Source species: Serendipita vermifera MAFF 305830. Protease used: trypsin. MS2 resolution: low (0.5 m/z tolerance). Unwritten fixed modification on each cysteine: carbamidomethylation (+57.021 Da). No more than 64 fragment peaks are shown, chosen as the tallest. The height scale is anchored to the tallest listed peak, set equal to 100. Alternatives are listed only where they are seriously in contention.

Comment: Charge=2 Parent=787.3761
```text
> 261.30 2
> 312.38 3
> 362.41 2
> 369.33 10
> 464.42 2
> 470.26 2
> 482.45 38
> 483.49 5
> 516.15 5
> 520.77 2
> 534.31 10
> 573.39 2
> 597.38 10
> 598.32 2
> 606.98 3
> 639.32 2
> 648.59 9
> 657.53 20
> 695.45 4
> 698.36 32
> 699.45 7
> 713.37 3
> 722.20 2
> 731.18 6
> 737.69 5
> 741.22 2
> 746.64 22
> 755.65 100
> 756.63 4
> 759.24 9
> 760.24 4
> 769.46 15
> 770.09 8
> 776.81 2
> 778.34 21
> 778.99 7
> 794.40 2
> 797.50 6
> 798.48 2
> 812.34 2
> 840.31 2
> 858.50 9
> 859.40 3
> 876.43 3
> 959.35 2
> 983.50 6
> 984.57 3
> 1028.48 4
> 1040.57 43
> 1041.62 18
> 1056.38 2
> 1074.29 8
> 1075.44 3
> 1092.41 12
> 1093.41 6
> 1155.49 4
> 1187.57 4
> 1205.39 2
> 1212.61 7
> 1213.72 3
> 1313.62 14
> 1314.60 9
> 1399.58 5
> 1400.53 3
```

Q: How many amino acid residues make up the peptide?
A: It has 14 residues.

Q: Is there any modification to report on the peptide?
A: Yes. Reportable: oxidation on M2.

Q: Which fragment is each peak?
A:
369.33  y3
482.45  y4
597.38  y5
698.36  y6
797.50  y7
983.50  y8
1040.57  y9
1155.49  y10
1212.61  y11
606.98  y11^2+
1313.62  y12
657.53  y12^2+
261.30  b2
534.31  b5
876.43  b8
1092.41  b10
1399.58  b13
648.59  y12-H2O^2+
516.15  b5-H2O
573.39  b6-H2O
759.24  b7-H2O
858.50  b8-H2O
1187.57  b11-H2O
778.34  precursor-H2O^2+
483.49  y4 isotope
598.32  y5 isotope
699.45  y6 isotope
760.24  b7-H2O isotope
798.48  y7 isotope
859.40  b8-H2O isotope
984.57  y8 isotope
1041.62  y9 isotope
1093.41  b10 isotope
1213.72  y11 isotope
1314.60  y12 isotope
1400.53  b13 isotope

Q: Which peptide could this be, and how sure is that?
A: LM[Oxidation]TGDGWVTDLGHR (99%)

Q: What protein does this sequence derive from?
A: Glycoside hydrolase family 128 protein (M408DRAFT_326147, A0A0C3BPP9), residues 348 to 361.

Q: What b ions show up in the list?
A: b2, b5, b8, b10 and b13.